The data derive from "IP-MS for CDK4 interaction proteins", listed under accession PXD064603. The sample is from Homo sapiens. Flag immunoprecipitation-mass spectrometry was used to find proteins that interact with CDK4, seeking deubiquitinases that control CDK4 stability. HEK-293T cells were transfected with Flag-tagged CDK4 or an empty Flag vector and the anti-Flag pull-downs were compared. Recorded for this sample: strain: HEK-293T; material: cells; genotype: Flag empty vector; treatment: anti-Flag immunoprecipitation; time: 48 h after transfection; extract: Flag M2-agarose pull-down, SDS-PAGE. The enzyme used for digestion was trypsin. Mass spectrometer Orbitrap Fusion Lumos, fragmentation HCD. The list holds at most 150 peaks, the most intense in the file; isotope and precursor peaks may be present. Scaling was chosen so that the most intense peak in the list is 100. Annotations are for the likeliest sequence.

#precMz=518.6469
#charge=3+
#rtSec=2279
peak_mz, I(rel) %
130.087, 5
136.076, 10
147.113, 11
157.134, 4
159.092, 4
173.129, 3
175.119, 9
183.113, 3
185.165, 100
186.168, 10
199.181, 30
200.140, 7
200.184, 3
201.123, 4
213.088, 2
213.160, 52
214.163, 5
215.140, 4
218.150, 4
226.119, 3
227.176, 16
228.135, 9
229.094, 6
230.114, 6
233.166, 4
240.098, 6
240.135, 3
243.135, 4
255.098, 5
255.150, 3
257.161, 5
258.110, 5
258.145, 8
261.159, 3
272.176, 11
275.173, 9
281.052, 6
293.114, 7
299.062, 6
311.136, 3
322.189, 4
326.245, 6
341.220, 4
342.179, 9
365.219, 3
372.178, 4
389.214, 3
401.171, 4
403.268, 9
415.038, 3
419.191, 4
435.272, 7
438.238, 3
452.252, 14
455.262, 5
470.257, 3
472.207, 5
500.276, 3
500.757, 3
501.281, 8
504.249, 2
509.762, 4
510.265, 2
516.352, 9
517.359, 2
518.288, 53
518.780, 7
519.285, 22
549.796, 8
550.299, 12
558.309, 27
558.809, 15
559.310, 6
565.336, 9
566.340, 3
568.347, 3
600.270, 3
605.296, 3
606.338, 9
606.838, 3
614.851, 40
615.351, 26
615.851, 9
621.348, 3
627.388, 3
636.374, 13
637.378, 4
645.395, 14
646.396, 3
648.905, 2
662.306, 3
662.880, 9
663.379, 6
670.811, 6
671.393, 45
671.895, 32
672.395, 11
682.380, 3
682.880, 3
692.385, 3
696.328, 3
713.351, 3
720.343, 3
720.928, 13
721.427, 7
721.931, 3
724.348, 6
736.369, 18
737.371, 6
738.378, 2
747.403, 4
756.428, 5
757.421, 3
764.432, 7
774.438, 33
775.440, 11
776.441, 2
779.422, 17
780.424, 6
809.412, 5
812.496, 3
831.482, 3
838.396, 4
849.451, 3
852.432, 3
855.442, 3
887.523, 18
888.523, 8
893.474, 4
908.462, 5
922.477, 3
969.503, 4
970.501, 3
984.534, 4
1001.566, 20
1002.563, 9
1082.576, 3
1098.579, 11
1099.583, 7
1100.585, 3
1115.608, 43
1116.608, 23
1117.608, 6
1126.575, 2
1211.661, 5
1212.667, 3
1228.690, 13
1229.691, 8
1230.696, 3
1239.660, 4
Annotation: y1-NH3 (130.087), y1 (147.113), a2 (185.165), a2 isotope (186.168), int. IL-CO (199.181), int. LN-CO (200.140), int. IL-CO isotope (200.184), b2 (213.160), b2 isotope (214.163), int. LE-CO (215.140), int. IL (227.176), int. LN (228.135), int. NN (229.094), int. LE (243.135), y2-H2O (257.161), y2-NH3 (258.145), y2 (275.173), b3 (326.245), int. ILN (341.220), int. LNN (342.179), int. LEE (372.178), y3 (403.268), int. ILNN (455.262), int. EELK (500.276), y4 (516.352), y4 isotope (517.359), y9-NH3 2+ (549.796), y9 2+ (558.309), y9 2+ isotope (558.809), y9 2+ 2nd isotope (559.310), y10-NH3 2+ (606.338), y10-NH3 2+ isotope (606.838), y10 2+ (614.851), y10 2+ isotope (615.351), y10 2+ 2nd isotope (615.851), y5-H2O (627.388), y5 (645.395), y5 isotope (646.396), y11-NH3 2+ (662.880), y11-NH3 2+ isotope (663.379), y11 2+ (671.393), y11 2+ isotope (671.895), y11 2+ 2nd isotope (672.395), y12 2+ (720.928), y12 2+ isotope (721.427), y12 2+ 2nd isotope (721.931), y6-H2O (756.428), y6 (774.438), y6 isotope (775.440), y6 2nd isotope (776.441), y7 (887.523), y7 isotope (888.523), y8-NH3 (984.534), y8 (1001.566), y8 isotope (1002.563), y9-NH3 (1098.579), y9-NH3 isotope (1099.583), y9-NH3 2nd isotope (1100.585), y9 (1115.608), y9 isotope (1116.608), y9 2nd isotope (1117.608), y10-NH3 (1211.661), y10-NH3 isotope (1212.667), y10 (1228.690), y10 isotope (1229.691), y10 2nd isotope (1230.696)
First choice: IVILNNLEELKQK (prob. 0.99)
Modified residues: none | Matched intensity: 65% | Cleavages seen: 12 of 12 | Precursor neutral mass: 1552.919 Da | Residues whose order the peaks leave open: none